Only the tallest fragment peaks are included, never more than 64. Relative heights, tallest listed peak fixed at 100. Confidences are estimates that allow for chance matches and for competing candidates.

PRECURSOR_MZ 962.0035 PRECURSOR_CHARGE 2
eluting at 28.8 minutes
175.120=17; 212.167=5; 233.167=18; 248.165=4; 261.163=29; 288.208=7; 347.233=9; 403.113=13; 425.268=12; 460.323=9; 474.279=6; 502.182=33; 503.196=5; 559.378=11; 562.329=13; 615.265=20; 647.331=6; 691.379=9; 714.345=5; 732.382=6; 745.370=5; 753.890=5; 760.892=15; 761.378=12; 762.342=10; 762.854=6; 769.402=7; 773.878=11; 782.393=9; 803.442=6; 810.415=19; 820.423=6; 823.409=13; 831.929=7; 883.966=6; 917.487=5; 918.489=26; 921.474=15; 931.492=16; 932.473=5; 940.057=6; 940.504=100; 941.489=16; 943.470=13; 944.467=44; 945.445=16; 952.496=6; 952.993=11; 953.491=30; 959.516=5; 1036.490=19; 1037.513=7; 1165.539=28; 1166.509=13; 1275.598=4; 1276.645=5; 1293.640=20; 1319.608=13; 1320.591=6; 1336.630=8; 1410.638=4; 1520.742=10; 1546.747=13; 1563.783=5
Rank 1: IFVGGIK(+43.01)EDTEEHHLR (confidence 40%) or LFVGGIK(+43.01)EDTEEHHLR (confidence 40%)
What each peak is, taking the likeliest candidate:
ion	m/z
parent-NH3 2+	953.491
b2	261.163
y9	1165.539
y8	1036.490
a2	233.167
y1	175.120
y7	921.474
y13-NH3	1546.747
y4	562.329
y14-NH3 2+	823.409
y10-NH3	1319.608
y3	425.268
parent-H2O 2+	952.993
y13-NH3 2+	773.878
y5	691.379
y13 2+	782.393
y10	1336.630
y2	288.208
y14 2+	831.929
b5	474.279
y6	820.423
y12 2+	753.890
y12-NH3 2+	745.370
y13	1563.783

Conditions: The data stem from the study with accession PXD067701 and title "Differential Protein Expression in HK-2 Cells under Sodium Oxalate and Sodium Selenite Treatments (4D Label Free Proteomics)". Taxon: Homo sapiens. Sample details: strain: HK-2; material: cells. For digestion, trypsin was used. Setup: Q Exactive, HCD.